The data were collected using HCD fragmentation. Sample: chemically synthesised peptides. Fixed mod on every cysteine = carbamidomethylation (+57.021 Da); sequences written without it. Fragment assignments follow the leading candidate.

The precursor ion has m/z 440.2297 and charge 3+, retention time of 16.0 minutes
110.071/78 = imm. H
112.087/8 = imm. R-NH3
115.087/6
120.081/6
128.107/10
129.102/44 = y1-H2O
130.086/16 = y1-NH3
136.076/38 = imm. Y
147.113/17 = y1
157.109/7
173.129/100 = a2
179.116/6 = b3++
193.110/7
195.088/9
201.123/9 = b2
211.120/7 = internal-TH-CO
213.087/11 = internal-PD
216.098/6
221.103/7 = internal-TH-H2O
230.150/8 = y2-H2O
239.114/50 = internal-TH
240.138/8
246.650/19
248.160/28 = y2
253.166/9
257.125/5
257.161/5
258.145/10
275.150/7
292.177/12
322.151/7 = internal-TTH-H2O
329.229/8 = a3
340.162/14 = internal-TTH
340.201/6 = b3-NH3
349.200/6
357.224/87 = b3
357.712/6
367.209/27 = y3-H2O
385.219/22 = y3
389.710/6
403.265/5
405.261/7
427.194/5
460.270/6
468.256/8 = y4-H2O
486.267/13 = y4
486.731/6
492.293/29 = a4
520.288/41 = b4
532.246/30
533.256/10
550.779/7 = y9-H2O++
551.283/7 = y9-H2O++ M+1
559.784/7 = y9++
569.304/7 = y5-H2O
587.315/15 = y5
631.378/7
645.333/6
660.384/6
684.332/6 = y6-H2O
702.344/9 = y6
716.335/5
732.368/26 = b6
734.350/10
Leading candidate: SIRYPDTTHTK
Estimated confidence: near certain
Bonds covered: 9 of 10; Order not shown by the fragments: S1-I2